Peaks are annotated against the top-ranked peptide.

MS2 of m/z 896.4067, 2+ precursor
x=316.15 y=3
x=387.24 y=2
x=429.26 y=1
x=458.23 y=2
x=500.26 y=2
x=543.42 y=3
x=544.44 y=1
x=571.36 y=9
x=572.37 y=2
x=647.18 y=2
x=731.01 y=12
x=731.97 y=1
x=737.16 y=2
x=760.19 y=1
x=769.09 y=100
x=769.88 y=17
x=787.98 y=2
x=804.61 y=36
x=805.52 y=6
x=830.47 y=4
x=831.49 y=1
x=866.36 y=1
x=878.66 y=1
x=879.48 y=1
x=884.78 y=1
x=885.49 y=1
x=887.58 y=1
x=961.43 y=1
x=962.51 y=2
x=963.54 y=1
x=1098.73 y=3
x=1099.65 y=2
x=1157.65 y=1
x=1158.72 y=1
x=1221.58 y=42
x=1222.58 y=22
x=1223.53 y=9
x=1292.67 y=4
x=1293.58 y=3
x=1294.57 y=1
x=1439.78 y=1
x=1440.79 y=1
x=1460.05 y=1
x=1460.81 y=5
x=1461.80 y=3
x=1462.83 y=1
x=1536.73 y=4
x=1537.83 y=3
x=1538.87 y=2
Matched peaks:
y6: 830.47
y9 +PYM: 1221.58
y10 +A: 1292.67
y10++: 647.18
y12 +PF: 1536.73
y12++: 769.09
y13++ +A: 804.61
b5: 500.26
b6 +A: 571.36
b9 +PYM: 962.51
a6: 543.42
b6 isotope: 572.37
b9 isotope: 963.54
y9 isotope: 1222.58
y10 isotope: 1293.58
y12 isotope: 1537.83
Likeliest peptide: AIAPFAPYMSEEM[Oxidation]YR (confidence 0.95)
Modifications: oxidation on M13; Monoisotopic mass: 1790.8008 Da; Error: -1.1 ppm; Matched intensity: 73%; Protein: Isoleucine--tRNA ligase (ileS, Q182V2); Location: 755-769; Taxon: Clostridioides difficile; Neutral mass: 1790.799 Da; Stretches of unproven order: A1-I2, P4-F5, P7-M9, S10-R15

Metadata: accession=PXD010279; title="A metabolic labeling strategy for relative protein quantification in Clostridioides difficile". Source organism: Clostridioides difficile 630. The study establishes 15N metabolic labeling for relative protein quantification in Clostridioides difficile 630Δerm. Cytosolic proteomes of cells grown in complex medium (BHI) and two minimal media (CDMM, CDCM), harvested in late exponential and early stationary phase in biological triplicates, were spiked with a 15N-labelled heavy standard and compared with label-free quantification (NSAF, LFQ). The sample: strain: 630Δerm; material: cells; extract: cytosolic protein fraction; medium: brain heart infusion (BHI) complex medium; time: late exponential phase; internal standard: 15N-labelled cells grown on 15N-CDCM. The proteins underwent trypsin digestion. Spectra were recorded on LTQ Orbitrap Velos using CID fragmentation. Fragment tolerance: 0.5 m/z.